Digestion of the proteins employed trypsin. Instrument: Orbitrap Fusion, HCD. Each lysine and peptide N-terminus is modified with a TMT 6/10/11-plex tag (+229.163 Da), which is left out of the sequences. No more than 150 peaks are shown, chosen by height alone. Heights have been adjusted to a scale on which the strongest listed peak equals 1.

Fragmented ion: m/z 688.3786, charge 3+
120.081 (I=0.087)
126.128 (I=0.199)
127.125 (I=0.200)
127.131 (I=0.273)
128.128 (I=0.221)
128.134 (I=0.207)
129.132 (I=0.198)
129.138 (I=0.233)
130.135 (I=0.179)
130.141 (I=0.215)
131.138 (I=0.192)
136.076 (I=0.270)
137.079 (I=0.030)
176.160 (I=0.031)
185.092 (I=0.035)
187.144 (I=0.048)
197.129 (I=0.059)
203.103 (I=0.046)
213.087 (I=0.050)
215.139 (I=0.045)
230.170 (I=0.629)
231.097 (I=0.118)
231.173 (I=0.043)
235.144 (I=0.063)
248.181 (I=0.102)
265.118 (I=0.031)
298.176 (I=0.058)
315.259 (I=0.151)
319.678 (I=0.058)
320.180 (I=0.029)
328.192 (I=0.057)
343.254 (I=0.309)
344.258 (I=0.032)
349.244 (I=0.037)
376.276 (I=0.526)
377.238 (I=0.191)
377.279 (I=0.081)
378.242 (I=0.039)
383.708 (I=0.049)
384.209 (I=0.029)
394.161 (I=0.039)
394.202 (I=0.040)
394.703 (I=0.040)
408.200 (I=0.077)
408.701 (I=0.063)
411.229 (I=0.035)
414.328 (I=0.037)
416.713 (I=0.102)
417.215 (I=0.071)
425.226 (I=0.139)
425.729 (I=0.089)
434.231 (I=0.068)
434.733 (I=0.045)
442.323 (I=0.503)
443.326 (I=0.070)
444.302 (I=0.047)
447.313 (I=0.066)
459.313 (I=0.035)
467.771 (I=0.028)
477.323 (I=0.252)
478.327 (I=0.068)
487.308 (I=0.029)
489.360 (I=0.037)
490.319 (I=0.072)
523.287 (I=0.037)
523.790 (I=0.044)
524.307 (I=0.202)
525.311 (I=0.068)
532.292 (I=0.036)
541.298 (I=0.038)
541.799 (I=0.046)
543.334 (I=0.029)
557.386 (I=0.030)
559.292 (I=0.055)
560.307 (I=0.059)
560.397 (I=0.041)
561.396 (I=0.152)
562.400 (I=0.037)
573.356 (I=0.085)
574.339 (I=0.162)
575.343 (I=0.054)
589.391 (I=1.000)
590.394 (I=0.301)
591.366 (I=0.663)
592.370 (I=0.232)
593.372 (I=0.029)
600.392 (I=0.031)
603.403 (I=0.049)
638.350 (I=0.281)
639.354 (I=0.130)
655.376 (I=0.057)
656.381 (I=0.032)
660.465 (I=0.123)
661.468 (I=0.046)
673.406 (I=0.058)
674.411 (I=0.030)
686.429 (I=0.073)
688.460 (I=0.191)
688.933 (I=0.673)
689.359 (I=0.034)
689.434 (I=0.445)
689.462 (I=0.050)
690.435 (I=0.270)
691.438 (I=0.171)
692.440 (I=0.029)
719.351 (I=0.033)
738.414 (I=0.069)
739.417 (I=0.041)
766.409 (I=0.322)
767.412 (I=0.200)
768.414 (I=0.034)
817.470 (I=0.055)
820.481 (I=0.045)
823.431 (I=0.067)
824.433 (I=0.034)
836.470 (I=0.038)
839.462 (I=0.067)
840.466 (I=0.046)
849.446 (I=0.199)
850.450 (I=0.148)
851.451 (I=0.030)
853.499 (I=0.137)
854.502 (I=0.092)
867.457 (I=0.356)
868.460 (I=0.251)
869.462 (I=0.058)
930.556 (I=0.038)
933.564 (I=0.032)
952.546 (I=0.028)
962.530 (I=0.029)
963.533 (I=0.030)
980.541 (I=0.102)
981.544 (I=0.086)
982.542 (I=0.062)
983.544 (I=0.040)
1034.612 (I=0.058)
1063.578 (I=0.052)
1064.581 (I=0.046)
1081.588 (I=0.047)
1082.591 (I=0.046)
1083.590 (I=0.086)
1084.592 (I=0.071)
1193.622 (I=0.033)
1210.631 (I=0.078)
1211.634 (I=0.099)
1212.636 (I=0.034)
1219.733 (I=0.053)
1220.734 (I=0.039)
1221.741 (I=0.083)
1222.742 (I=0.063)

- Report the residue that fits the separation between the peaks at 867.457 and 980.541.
  The peaks are 113.084 apart, matching leucine or isoleucine (L/I) with residue mass 113.084.

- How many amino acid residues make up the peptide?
  It has 13 residues.

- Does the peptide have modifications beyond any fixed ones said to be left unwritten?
  Nope.

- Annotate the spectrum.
  y3 = 591.366, tag ion = 230.170, y1 = 376.276, b5 = 867.457, b4 = 766.409, b3 = 638.350, reporter = 127.131, imm(Y) = 136.076, y2 = 477.323, b5 isotope = 868.460, reporter = 129.138, y3 isotope = 592.370, reporter = 128.128, reporter = 130.141, reporter = 128.134, b2 = 524.307, reporter = 127.125, b4 isotope = 767.412, reporter = 126.128, b5-H2O = 849.446, reporter = 129.132, reporter = 131.138, b1 = 377.238, reporter = 130.135, y3-NH3 = 574.339, b5-H2O isotope = 850.450, y5 = 853.499, b3 isotope = 639.354, int(TE) = 231.097, b6 = 980.541, b8 isotope = 1211.634, y5 isotope = 854.502, imm(F) = 120.081, b6 isotope = 981.544, y7 = 1083.590, y3-H2O = 573.356, y1 isotope = 377.279, b8 = 1210.631, y7 isotope = 1084.592, a4 = 738.414, y2 isotope = 478.327, b2 isotope = 525.311, a5 = 839.462, b6 2nd isotope = 982.542, int(TI-H2O) = 197.129, b5 2nd isotope = 869.462, y4-NH3 = 673.406, y3-NH3 isotope = 575.343, b7-H2O = 1063.578, int(TE-H2O) = 213.087, int(TI-CO) = 187.144, b7 = 1081.588, b7-H2O isotope = 1064.581, int(TE-CO) = 203.103, a5 isotope = 840.466, b7 isotope = 1082.591, int(TI) = 215.139, tag ion isotope = 231.173, a4 isotope = 739.417, b6 3rd isotope = 983.544, int(TEY) = 394.161, b1 isotope = 378.242, y5-NH3 = 836.470, a1 = 349.244, y2-H2O = 459.313, b4 2nd isotope = 768.414, b8 2nd isotope = 1212.636, y4-NH3 isotope = 674.411, b5-H2O 2nd isotope = 851.451, b6-H2O isotope = 963.533, imm(Y) isotope = 137.079, b6-H2O = 962.530, y3 2nd isotope = 593.372, a6 = 952.546

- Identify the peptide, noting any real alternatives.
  {"FFNQTITEYVNTK": "almost certain"}

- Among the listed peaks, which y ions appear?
  y1, y2, y3, y5 and y7.

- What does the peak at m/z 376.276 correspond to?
  The identity of the m/z 376.276 peak is y1: the last residue (K), charge 1+.